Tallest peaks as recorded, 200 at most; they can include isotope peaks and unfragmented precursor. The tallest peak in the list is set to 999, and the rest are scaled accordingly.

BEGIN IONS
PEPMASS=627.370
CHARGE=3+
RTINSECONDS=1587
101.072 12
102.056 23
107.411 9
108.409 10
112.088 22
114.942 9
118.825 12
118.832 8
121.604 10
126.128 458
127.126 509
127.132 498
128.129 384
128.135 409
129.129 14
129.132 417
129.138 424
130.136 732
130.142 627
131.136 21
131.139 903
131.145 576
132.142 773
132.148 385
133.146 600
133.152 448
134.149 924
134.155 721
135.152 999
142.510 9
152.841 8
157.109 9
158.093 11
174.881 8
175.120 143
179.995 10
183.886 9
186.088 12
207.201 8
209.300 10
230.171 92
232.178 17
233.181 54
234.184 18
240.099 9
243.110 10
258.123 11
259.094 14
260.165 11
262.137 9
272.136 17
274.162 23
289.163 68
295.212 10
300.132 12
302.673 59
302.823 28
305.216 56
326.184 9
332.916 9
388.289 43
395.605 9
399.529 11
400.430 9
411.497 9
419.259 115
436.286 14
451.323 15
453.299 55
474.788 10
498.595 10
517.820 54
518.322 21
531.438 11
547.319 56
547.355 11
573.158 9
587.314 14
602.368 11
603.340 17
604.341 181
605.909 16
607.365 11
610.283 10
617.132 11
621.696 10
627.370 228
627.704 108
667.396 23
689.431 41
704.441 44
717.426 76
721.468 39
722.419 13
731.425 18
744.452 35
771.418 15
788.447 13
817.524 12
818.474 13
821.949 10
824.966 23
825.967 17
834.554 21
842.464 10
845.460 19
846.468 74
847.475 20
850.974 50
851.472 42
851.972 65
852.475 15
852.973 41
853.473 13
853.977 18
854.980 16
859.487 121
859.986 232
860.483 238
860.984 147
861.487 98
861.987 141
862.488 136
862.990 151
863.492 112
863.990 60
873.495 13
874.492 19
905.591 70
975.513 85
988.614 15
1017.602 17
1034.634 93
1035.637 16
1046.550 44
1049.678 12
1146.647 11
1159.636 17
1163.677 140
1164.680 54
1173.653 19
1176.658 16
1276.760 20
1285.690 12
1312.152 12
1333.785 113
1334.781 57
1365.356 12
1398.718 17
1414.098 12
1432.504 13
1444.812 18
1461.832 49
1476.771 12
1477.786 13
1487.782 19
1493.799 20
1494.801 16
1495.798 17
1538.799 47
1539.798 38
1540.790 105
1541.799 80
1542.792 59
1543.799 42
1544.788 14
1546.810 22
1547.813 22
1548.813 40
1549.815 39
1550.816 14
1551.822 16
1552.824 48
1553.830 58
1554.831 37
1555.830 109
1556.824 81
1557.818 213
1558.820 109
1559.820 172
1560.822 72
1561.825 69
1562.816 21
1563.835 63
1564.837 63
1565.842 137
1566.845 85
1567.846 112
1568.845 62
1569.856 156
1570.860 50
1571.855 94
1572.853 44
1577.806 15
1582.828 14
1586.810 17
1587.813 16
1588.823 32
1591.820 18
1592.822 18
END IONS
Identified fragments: [(175.120, "y1 +R"), (289.163, "y2 +N"), (721.468, "y3 +K(tmtpro)"), (834.554, "y4 +L"), (905.591, "y5 +A"), (453.299, "y5(2+)"), (1034.634, "y6 +E"), (517.820, "y6(2+)"), (1163.677, "y7 +E"), (1276.760, "y8 +I"), (1333.785, "y9 +G"), (667.396, "y9(2+)"), (1461.832, "y10 +Q"), (731.425, "y10(2+)"), (419.259, "b1 +(tmtpro)-N"), (547.319, "b2 +Q"), (604.341, "b3 +G"), (717.426, "b4 +I"), (846.468, "b5 +E"), (975.513, "b6 +E"), (1046.550, "b7 +A"), (1159.636, "b8 +L"), (157.109, "y1-18"), (158.093, "y1-17"), (272.136, "y2-17"), (704.441, "y3-17"), (817.524, "y4-17"), (1017.602, "y6-17"), (1146.647, "y7-17"), (1444.812, "y10-17"), (722.419, "y10-18(2+)"), (587.314, "b3-17"), (689.431, "a4"), (818.474, "a5"), (621.696, "p-17(3+)"), (627.370, "p(3+)"), (101.072, "imm(Q)"), (102.056, "imm(E)"), (112.088, "imm(R-17)"), (305.216, "whole tag"), (126.128, "reporter"), (127.126, "reporter"), (127.132, "reporter"), (128.129, "reporter"), (128.135, "reporter"), (129.129, "reporter"), (129.132, "reporter"), (129.138, "reporter"), (130.136, "reporter"), (130.142, "reporter"), (131.136, "reporter"), (131.139, "reporter"), (131.145, "reporter"), (132.142, "reporter"), (132.148, "reporter"), (133.146, "reporter"), (133.152, "reporter"), (134.149, "reporter"), (134.155, "reporter"), (135.152, "reporter"), (518.322, "y6(2+) iso1"), (627.704, "p(3+) iso1"), (847.475, "b5 iso1"), (1035.637, "y6 iso1"), (1164.680, "y7 iso1"), (1334.781, "y9 iso1")]
Peptide: (tmtpro)-NQGIEEALK(tmtpro)NR (prob. 99%)
Explained intensity: 71%; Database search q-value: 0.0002; Protein's organism: Mus musculus; Precursor neutral mass: 1879.088 Da; Order not fixed by the main ion series: none

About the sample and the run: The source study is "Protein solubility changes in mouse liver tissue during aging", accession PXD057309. Species: Mus musculus. Sample conditions: run type: fraction series; material: liver; fraction: 40. Proteins were digested with trypsin. Spectra from Orbitrap Exploris 480, fragmentation method HCD.